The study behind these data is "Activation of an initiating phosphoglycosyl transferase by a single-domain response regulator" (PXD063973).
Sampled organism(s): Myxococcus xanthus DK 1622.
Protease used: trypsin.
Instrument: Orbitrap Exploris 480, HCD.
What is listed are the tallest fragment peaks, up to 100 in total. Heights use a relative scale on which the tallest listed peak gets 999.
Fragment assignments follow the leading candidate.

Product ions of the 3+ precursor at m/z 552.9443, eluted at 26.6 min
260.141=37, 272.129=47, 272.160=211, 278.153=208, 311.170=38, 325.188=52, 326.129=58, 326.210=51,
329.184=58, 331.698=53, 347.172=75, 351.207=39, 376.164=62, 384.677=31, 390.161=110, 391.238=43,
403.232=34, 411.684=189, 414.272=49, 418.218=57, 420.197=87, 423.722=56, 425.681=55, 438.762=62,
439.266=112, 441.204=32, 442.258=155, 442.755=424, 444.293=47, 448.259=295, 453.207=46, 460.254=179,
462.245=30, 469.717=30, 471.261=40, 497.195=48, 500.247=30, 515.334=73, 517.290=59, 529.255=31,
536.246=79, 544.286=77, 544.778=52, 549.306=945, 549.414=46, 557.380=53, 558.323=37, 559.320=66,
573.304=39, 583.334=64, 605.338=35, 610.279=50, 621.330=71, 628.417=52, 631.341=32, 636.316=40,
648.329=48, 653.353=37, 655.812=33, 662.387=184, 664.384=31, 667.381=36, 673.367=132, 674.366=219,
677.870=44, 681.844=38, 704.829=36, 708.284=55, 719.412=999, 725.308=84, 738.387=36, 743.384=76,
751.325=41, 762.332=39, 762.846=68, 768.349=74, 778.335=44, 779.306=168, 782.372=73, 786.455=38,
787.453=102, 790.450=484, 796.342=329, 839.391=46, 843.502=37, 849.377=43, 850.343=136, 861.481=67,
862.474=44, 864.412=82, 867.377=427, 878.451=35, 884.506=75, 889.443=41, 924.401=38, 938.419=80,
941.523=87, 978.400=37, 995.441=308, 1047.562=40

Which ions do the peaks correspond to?
y2 +MK (278.153), y3 +L (391.238), y4 +G (448.259), y5 +T (549.306), y6 +I (662.387), y6(2+) (331.698), y7 +G (719.412), y8 +A (790.450), y9 +A (861.481), y11 +DA (1047.562), y14(2+) +GHL (677.870), y15(2+) +M (743.384), b5 (497.195), b6 +L (610.279), b7 +D (725.308), b8 +A (796.342), b9 +A (867.377), b10 +A (938.419), b10(2+) (469.717), b11 +G (995.441), y2-H2O (260.141), y7-H2O(2+) (351.207), b7-NH3 (708.284), b8-H2O (778.335), b8-NH3 (779.306), b8-NH3(2+) (390.161), b9-H2O (849.377), b9-NH3 (850.343), b9-NH3(2+) (425.681), b11-NH3 (978.400), a8 (768.349), internal GIT (272.160), internal MGH (326.129), internal GITG (329.184)

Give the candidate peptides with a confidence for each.
1. GNMGHLDAAAGITGLMK	confident

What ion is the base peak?
Peak at m/z 719.412, assigned y7: the last 7 residues (GITGLMK), charge 1+.

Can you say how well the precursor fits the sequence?
Calculated m/z: 552.9447; error: -0.8 ppm.

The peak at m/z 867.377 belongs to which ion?
Assignment for m/z 867.377: b9, i.e. the first 9 residues (GNMGHLDAA), charge 1+.

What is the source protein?
Polyketide synthase type I (MXAN_3621, Q1D6B5), residues 388 to 404.